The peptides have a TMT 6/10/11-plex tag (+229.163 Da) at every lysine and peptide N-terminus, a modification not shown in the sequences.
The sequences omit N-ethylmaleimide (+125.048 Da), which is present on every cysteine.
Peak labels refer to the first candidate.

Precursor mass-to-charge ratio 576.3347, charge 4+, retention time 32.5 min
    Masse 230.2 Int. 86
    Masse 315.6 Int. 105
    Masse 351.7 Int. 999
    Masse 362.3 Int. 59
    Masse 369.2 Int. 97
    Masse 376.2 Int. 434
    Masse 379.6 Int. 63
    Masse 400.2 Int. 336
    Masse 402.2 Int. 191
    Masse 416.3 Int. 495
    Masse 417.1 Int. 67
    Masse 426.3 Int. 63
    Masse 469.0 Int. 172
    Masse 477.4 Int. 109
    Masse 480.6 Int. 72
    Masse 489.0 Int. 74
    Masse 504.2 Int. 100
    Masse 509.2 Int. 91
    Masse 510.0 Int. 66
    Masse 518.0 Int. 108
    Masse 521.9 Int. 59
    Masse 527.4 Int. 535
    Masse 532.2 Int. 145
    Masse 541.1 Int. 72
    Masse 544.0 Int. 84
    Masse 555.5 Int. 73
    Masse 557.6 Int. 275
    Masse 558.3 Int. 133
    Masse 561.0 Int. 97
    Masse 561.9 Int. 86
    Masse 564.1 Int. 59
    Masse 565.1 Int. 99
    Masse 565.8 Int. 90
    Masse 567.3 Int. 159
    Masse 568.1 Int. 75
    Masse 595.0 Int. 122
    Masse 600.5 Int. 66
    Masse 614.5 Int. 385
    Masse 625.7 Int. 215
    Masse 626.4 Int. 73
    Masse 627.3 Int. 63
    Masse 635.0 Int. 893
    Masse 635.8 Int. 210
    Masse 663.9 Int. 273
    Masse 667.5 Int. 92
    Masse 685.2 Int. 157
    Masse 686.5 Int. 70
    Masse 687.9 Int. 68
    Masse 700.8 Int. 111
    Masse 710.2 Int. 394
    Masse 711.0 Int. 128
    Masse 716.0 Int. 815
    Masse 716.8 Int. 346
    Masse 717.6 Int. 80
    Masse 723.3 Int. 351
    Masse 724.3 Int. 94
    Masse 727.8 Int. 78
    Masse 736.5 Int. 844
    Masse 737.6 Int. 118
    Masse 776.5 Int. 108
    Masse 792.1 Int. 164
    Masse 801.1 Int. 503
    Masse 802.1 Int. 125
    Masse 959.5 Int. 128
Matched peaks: 400.2 y3+ | 626.4 y5+ | 723.3 y6+ | 362.3 y6++ | 489.0 y8++ | 595.0 y10++ | 687.9 y11++ | 736.5 y12++ | 801.1 y13++ | 351.7 b2++ | 416.3 b3++ | 614.5 b6++ | 663.9 b7++ | 527.4 b9+++ | 635.0 b12+++ | 667.5 b13+++ | 710.2 b14+++ | 792.1 y13-H2O++ | 724.3 y6+ iso1
Candidate: KDEPWLVPRPPEPQR (99%)
Formula: C100[13C]8H170N26[15N]2O27
Monoisotopic mass: 2301.2999 Da
Protein match: Evolutionarily conserved signaling intermediate in Toll pathway, mitochondrial (Ecsit, Q9QZH6)
Residues: 49-63
Taxon: Mus musculus
Observed mass: 2301.310 Da

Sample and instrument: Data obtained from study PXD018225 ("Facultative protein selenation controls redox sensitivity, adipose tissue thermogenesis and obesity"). The sample derives from Mus musculus. Proteolysis was carried out with trypsin. How were the spectra acquired? On LTQ Orbitrap Velos, using CID. Fragments were measured at unit resolution, so match them within 0.5 m/z.